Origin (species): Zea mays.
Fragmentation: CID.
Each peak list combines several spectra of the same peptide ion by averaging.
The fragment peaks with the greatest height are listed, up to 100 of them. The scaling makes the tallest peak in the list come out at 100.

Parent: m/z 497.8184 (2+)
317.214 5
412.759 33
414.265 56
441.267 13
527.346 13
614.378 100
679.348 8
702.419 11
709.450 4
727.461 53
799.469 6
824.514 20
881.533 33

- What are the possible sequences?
    LGPISLPLGK (near certain, 99%)

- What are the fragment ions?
  y3 317.214
y8²⁺ 412.759
y4 414.265
y9²⁺ 441.267
y5 527.346
y6 614.378
y7-H2O 709.450
y7 727.461
y8 824.514
y9 881.533

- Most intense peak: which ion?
  m/z 614.378, ion y6, the last 6 residues (SLPLGK), charge 1+.

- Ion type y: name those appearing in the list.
  y3, y4, y5, y6, y7, y8 and y9.

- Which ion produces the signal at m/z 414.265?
  That peak, m/z 414.265, is y4: the last 4 residues (PLGK), charge 1+.